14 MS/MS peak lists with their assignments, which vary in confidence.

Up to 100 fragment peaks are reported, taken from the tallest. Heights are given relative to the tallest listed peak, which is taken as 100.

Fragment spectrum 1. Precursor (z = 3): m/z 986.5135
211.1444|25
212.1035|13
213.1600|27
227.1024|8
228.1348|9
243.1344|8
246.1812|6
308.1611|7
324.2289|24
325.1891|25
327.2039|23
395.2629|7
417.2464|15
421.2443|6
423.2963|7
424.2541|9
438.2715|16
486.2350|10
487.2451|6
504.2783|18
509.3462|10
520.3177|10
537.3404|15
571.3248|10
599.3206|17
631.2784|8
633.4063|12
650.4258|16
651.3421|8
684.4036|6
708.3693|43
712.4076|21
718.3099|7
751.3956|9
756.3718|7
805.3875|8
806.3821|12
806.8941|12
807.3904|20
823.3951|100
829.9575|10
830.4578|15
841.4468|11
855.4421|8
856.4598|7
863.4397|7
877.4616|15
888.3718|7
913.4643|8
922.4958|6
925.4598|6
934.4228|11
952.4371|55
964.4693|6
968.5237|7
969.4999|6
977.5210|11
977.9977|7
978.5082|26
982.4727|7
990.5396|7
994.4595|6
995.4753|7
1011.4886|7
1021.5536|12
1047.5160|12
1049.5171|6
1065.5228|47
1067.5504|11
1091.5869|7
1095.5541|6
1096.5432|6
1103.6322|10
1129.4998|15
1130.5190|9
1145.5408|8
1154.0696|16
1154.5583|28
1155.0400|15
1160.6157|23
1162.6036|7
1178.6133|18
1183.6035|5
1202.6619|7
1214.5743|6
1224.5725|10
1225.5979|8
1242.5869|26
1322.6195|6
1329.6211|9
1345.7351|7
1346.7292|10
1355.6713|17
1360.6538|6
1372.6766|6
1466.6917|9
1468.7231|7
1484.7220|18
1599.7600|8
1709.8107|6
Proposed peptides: no confident match

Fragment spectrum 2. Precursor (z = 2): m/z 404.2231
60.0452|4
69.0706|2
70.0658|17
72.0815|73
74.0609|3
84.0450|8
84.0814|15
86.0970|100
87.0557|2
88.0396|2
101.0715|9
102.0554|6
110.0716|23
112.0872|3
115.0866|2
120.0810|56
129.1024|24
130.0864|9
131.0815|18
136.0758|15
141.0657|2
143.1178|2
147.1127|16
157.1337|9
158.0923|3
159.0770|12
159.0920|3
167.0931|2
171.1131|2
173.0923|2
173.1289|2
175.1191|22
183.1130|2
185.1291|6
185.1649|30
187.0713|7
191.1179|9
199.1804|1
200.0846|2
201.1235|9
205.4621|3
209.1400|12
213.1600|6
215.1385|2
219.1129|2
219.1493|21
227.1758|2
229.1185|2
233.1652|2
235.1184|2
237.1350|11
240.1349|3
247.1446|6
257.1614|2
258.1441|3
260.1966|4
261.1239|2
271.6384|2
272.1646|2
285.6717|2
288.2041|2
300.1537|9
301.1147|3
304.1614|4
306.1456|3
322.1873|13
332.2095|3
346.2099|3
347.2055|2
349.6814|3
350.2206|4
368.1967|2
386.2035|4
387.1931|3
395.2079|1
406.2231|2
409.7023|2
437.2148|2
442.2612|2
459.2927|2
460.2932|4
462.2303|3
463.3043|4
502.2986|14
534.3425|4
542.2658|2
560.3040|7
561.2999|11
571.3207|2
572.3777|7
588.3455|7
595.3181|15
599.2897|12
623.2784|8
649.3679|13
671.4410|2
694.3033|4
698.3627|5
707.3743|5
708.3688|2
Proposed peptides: unknown

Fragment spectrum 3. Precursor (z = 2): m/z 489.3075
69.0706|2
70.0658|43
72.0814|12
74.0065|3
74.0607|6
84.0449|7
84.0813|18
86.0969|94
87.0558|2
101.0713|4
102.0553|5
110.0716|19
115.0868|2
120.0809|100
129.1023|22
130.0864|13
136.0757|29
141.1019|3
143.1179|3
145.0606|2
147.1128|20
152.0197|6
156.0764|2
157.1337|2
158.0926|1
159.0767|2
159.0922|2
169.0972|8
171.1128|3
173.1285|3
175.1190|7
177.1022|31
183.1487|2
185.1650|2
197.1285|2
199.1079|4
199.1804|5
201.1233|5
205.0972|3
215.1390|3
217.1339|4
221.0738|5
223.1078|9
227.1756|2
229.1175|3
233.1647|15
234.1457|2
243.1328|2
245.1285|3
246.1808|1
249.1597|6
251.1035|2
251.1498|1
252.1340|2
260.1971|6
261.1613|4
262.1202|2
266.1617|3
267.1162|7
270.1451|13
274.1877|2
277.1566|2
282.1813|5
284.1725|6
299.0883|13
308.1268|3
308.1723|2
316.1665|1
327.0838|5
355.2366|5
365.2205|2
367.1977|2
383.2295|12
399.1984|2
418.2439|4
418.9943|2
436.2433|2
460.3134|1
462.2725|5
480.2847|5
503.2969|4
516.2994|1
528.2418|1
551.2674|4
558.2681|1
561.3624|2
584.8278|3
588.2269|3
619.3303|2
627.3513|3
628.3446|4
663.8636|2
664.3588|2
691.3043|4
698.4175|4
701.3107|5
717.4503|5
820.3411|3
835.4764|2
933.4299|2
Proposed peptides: not identified

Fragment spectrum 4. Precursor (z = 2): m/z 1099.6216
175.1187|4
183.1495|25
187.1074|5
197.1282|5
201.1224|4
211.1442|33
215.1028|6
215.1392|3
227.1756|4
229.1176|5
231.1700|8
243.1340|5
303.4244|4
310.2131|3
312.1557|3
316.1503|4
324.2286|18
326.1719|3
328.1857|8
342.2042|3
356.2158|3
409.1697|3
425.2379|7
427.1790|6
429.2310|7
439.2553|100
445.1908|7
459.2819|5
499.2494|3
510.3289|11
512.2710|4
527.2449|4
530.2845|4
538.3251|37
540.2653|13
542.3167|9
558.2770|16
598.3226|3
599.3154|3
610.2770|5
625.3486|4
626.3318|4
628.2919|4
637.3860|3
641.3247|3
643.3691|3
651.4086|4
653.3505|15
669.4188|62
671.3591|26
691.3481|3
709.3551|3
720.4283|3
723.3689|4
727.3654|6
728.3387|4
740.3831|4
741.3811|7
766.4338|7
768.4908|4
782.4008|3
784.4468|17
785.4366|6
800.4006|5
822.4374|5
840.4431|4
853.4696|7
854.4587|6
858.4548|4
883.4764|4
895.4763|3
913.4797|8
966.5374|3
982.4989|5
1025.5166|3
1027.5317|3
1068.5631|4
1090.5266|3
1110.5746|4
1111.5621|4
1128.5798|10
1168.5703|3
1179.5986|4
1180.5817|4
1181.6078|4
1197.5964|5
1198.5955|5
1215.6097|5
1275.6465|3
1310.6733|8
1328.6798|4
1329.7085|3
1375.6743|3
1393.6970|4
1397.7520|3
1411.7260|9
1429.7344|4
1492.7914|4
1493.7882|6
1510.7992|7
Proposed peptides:
1. TVDLELELQIELLRETKR, highly likely
Mods: none | Theoretical neutral mass: 2197.2318 Da | Stretches of unproven order: T1-V2, Q9-K17
Matched peaks: y1 (175.1187); b2 (201.1224); b3 (316.1503); b4 (429.2310); b5 (558.2770); b6 (671.3591); b7 (800.4006); b8 (913.4797); b5-H2O (540.2653); b6-H2O (653.3505); b7-H2O (782.4008); b8-H2O (895.4763); b13-NH3 (1492.7914); b13-NH3+i (1493.7882)

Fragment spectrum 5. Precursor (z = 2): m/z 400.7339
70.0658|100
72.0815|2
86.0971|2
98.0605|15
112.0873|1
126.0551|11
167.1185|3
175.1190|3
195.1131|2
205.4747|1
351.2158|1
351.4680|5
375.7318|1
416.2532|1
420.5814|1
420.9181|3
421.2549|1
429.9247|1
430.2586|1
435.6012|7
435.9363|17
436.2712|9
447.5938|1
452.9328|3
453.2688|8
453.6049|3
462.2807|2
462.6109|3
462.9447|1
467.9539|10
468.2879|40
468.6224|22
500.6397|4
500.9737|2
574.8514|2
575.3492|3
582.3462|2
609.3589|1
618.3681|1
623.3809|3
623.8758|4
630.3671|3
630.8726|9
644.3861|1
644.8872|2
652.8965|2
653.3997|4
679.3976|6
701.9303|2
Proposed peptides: unidentified

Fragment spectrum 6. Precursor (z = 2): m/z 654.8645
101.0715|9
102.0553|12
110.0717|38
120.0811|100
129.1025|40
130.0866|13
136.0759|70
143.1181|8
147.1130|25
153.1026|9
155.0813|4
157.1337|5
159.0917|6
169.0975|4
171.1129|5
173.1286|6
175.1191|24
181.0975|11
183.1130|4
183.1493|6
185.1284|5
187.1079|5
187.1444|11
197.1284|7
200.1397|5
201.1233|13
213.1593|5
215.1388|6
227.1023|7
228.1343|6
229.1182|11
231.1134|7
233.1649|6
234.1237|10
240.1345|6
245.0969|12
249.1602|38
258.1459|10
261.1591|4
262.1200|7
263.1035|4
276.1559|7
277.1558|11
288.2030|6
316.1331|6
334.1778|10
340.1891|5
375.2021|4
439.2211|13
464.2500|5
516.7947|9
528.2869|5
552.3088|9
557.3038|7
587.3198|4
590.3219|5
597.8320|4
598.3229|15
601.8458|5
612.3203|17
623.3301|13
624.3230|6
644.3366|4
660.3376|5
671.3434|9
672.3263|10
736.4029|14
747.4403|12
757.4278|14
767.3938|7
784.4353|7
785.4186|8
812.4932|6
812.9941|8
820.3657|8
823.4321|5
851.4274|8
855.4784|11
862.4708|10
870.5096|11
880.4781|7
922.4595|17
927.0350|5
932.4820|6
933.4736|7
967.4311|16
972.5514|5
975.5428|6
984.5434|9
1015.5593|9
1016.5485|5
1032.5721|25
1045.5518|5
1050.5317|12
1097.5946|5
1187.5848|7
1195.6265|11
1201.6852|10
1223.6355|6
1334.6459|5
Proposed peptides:
1. LFPQAISYLEK, more likely than not
Matched peaks: y1 (147.1130); y2 (276.1559); y4 (552.3088); y10 (1195.6265); y10(2+) (598.3229); b2 (261.1591); b5 (557.3038); b7 (757.4278); y1-H2O (129.1025); y1-NH3 (130.0866); y2-H2O (258.1459); b9-H2O (1015.5593); b9-NH3 (1016.5485); a2 (233.1649); internal PQAISY (660.3376); immonium Q (101.0715); immonium E (102.0553); immonium F (120.0811); immonium Y (136.0759)

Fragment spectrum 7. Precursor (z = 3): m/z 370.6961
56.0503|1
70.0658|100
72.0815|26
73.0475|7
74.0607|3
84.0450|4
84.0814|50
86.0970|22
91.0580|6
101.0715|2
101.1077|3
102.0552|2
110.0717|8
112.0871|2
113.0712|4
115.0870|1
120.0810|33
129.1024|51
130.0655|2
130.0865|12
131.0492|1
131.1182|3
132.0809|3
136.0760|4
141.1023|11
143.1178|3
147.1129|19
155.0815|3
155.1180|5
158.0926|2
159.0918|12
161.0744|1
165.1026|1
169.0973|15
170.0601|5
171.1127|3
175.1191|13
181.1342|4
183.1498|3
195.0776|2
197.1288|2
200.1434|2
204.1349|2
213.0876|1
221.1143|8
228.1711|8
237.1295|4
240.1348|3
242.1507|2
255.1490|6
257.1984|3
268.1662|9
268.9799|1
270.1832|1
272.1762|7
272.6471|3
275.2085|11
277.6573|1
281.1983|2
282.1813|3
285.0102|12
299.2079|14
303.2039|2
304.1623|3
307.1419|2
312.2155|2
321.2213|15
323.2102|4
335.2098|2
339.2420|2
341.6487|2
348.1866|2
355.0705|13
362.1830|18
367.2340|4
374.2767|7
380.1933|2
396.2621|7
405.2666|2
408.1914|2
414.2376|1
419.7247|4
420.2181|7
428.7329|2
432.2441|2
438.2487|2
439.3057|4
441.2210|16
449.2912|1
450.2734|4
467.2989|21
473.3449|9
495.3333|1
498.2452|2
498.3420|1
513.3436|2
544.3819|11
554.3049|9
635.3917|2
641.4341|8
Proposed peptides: none found

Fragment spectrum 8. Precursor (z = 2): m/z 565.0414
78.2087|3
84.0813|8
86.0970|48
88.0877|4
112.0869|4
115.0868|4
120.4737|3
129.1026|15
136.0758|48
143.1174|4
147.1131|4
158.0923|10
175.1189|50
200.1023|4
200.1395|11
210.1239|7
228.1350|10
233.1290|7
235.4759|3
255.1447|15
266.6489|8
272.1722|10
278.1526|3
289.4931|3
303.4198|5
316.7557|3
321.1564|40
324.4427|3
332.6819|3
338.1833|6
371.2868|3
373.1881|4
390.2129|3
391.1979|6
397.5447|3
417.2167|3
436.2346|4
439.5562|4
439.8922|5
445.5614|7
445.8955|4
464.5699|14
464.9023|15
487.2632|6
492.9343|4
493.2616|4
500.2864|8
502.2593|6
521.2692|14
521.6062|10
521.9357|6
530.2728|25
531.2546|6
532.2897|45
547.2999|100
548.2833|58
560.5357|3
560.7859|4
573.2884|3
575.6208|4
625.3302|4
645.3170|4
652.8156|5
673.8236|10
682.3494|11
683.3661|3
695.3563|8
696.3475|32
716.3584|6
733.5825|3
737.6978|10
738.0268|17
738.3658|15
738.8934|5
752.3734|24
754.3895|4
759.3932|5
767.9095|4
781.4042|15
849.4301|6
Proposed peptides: none found

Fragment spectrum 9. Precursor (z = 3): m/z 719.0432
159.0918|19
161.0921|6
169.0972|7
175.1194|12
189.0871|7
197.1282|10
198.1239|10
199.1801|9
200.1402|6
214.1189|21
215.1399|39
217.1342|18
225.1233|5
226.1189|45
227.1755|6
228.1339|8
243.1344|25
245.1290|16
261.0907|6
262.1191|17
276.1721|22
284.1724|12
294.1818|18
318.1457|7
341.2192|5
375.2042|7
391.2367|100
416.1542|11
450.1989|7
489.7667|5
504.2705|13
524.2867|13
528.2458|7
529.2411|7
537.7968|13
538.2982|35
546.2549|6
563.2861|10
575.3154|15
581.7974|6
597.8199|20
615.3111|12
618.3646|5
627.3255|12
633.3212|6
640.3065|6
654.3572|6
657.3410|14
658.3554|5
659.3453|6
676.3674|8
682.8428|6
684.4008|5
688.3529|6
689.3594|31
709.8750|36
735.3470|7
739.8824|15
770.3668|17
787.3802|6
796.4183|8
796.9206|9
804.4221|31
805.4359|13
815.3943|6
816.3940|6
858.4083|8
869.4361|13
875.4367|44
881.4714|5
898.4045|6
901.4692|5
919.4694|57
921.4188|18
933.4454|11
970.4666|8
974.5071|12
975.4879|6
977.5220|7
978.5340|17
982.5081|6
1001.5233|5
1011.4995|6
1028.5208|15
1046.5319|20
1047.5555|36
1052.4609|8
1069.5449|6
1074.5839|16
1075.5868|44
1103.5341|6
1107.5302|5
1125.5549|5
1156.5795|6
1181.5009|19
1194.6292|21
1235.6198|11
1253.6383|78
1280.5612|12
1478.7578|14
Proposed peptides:
1. TSFNLLPQPSSIVLEEDHK via the M+1 peak, highly likely
Mods: none | Theoretical neutral mass: 2153.1004 Da | Stretches of unproven order: T1-S2, F3-N4, P7-Q8, L14-E15, E16-D17, H18-K19
Matched peaks: y2 (284.1724); y4 (528.2458); y6 (770.3668); y7 (869.4361); y8 (982.5081); y9 (1069.5449); y10 (1156.5795); y11 (1253.6383); y11(2+) (627.3255); y13 (1478.7578); y13(2+) (739.8824); y14(2+) (796.4183); b2 (189.0871); b4 (450.1989); b5 (563.2861); b6 (676.3674); b8 (901.4692); y11-H2O (1235.6198); y12-NH3(2+) (682.8428); y17-H2O(2+) (974.5071); b3-H2O (318.1457); b5-NH3 (546.2549); b6-H2O (658.3554); b6-NH3 (659.3453); a2 (161.0921); y14(2+)+i (796.9206)

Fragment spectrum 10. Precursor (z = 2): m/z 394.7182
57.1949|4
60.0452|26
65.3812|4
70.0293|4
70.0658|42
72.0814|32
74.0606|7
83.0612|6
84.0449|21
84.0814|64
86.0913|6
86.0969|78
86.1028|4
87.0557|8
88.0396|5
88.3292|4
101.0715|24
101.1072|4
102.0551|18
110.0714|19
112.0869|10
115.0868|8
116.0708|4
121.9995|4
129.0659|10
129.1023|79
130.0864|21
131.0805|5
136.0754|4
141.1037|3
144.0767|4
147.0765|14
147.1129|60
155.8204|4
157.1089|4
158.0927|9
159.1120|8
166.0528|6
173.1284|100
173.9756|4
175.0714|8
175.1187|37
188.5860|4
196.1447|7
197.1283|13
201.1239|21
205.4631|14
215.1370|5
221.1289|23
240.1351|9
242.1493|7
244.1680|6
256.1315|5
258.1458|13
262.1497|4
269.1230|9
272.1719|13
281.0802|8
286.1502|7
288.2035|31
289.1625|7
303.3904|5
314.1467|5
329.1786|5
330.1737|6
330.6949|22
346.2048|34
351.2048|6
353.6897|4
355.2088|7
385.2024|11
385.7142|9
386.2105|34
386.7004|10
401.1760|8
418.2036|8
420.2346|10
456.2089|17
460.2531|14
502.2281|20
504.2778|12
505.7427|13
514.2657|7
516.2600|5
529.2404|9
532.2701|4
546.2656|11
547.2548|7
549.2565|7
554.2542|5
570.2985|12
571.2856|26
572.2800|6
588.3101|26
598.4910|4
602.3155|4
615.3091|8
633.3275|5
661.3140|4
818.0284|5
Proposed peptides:
1. SLQNAQK, highly likely
Mods: none | Theoretical neutral mass: 787.4188 Da | Stretches of unproven order: none
Matched peaks: y1 (147.1129); y3 (346.2048); y4 (460.2531); y5 (588.3101); y6(2+) (351.2048); b2 (201.1239); b3 (329.1786); b5 (514.2657); y1-H2O (129.1023); y1-NH3 (130.0864); y2-NH3 (258.1458); y5-NH3 (571.2856); y5-NH3(2+) (286.1502); a1 (60.0452); a2 (173.1284); parent-H2O(2+) (385.7142); parent-NH3(2+) (386.2105); internal QNA (314.1467); immonium Q-NH3 (84.0449); immonium K-NH3 (84.0814); immonium L/I (86.0969); immonium N (87.0557); immonium Q (101.0715); immonium K (101.1072)

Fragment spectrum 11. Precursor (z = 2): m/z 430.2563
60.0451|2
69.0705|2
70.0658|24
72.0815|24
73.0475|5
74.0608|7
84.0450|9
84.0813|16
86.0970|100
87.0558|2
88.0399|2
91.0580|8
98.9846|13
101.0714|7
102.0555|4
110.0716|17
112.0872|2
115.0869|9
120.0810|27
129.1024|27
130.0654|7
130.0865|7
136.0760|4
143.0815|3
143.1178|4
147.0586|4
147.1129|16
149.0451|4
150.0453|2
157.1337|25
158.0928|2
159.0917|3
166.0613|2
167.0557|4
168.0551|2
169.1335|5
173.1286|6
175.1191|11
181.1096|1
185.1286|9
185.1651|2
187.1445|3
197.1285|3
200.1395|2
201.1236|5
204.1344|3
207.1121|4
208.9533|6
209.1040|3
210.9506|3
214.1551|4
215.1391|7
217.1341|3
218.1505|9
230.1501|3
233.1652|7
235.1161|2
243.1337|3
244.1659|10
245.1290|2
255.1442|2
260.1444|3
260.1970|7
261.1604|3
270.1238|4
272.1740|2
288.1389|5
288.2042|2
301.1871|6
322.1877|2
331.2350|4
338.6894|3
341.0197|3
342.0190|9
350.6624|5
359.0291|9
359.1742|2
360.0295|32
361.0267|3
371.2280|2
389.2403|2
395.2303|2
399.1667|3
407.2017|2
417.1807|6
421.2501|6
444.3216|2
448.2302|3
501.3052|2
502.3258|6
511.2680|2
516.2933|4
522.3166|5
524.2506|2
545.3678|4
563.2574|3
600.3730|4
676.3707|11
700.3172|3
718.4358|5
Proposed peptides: unknown

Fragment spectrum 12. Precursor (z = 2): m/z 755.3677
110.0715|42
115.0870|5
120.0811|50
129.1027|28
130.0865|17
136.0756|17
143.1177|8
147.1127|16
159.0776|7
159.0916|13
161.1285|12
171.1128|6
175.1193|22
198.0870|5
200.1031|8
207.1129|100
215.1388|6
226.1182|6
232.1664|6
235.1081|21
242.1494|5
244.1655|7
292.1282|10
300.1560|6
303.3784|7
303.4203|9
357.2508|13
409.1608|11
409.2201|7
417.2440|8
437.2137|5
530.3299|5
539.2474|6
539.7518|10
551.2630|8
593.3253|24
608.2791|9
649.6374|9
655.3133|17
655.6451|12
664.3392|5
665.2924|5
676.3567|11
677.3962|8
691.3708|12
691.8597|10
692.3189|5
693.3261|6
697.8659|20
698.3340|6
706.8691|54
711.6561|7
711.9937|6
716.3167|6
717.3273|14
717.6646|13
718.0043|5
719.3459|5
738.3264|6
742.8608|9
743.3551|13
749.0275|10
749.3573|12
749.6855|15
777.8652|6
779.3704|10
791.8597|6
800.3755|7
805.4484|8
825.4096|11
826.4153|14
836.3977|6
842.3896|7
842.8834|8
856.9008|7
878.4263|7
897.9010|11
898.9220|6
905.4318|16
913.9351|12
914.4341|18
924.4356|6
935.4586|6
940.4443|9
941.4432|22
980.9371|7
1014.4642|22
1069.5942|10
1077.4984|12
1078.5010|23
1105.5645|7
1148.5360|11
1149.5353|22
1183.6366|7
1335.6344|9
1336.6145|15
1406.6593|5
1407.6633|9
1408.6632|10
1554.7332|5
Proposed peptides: not identified

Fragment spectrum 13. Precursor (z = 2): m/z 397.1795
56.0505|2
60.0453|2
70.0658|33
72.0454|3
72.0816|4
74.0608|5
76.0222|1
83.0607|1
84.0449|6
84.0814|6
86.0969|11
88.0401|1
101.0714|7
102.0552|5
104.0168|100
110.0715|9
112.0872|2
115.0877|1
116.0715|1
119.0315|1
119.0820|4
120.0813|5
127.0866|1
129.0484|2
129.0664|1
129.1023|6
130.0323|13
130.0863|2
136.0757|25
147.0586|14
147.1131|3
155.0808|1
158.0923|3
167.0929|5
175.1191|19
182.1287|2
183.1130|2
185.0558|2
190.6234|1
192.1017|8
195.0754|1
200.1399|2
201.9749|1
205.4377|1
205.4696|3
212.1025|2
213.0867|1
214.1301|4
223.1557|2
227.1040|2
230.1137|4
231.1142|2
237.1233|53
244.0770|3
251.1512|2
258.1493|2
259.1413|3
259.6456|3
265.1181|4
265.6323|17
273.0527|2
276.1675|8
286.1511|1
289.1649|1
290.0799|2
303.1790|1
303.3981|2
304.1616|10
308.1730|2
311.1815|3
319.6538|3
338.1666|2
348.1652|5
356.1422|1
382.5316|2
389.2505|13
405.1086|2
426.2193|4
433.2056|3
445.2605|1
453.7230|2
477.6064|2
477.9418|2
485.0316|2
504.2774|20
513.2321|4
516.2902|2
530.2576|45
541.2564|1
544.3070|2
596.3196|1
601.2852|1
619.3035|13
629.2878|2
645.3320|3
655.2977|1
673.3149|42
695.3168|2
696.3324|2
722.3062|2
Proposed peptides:
1. AMSAEER, about even
Matched peaks: y1 (175.1191); y2 (304.1616); y3 (433.2056); y6 (722.3062); y1-NH3 (158.0923); y2-H2O (286.1511); immonium S (60.0453); immonium E-H2O (84.0449); immonium E (102.0552); immonium R-NH3 (112.0872)

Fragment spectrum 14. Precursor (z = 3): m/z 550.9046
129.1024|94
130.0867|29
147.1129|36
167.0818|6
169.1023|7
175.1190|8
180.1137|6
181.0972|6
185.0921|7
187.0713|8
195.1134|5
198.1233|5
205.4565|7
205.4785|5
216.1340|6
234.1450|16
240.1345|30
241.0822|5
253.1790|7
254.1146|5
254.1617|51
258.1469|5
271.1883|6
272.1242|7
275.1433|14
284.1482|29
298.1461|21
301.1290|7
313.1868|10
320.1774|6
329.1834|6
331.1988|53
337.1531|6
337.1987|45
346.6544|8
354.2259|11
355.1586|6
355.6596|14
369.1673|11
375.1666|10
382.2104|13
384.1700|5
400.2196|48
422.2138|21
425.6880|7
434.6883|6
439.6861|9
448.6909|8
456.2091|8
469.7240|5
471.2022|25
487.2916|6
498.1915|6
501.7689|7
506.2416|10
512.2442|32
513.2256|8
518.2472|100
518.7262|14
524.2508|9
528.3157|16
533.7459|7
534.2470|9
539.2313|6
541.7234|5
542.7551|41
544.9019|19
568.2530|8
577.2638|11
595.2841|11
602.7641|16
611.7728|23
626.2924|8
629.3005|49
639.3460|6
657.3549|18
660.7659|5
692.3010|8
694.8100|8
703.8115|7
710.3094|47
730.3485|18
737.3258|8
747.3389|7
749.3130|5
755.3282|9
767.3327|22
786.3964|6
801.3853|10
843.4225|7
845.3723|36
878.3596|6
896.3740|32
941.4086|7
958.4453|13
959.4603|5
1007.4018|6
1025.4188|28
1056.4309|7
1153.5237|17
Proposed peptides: no reliable match

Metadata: The analysed material came from Homo sapiens. Sample details: material: cells; extract: anti-Flag immunoprecipitation. The protease used was trypsin. The spectra come from Q Exactive HF, and fragmentation was by HCD.